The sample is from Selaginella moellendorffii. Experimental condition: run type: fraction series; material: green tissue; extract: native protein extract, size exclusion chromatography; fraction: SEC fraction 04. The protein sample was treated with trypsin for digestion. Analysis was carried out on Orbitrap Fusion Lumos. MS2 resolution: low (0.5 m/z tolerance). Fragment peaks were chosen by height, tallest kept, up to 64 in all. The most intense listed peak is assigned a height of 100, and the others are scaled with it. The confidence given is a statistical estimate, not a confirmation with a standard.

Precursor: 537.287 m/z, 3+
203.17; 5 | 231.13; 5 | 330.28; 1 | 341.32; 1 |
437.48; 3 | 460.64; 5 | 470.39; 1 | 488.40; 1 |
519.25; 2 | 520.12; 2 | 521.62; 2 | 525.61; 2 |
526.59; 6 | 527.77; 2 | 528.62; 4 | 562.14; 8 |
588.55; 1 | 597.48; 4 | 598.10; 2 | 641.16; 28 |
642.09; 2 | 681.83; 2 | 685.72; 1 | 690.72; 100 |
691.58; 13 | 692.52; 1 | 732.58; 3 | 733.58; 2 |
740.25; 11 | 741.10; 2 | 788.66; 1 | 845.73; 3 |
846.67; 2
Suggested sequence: MVVSAAGAVNHDALVR, 90%
Mods: none
Chemical formula: C68H116N22O21S
Explained intensity: 75%
Observed mass: 1608.839 Da
Residues whose order the peaks leave open: G7-R16
Fragment matches: 203.17: a2, 231.13: b2, 460.64: y14^3, 526.59: y10^2, 562.14: y11^2, 597.48: y12^2, 641.16: y13^2, 690.72: y14^2, 740.25: y15^2